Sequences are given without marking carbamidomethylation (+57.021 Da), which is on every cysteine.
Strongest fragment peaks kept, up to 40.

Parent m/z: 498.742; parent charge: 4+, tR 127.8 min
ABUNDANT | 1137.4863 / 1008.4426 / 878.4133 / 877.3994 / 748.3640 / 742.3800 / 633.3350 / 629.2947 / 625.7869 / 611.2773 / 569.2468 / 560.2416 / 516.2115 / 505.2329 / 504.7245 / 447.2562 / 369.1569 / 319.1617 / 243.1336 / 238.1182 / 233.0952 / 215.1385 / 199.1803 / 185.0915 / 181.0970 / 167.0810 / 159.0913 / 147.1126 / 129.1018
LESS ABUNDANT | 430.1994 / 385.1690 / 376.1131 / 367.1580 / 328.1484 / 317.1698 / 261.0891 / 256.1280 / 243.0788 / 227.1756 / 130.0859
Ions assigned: 147.1126: y1, 319.1617: y3, 447.2562: y4, 633.3350: y5, 317.1698: y5^2, 748.3640: y6, 877.3994: y7, 1008.4426: y8, 504.7245: y8^2, 1137.4863: y9, 569.2468: y9^2, 625.7869: y10^2, 516.2115: b5, 629.2947: b6, 742.3800: b7, 129.1018: y1-H2O, 130.0859: y1-NH3, 430.1994: y7-H2O^2, 560.2416: y9-H2O^2, 369.1569: b4-H2O, 199.1803: internal LL-CO, 215.1385: internal EL-CO, 227.1756: internal LL, 233.0952: internal EM-CO, 238.1182: internal GPT-H2O, 243.0788: internal EM-H2O, 243.1336: internal EL, 256.1280: internal GPT, 261.0891: internal EM, 328.1484: internal PTE, 385.1690: internal GPTE, 159.0913: immonium W
Candidates, best first: {"MGPTELLIEMEDWKGDK": "firm"}
Monoisotopic mass: 1990.9380 Da
Intensity explained: 85%
Source protein: Fibrinogen beta chain (FGB, P02675)
Organism: Homo sapiens
Measured neutral mass: 1990.939 Da
Stretches of unproven order: M1-E5, G15-D16

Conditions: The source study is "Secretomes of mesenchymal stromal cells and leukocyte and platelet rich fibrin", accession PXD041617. Derived from Homo sapiens. Conditions of this sample: material: L-PRF conditioned medium; extract: conditioned medium, 3 kDa ultrafiltration. enzyme=trypsin. Precursors were fragmented using HCD; instrument: LTQ Orbitrap Elite.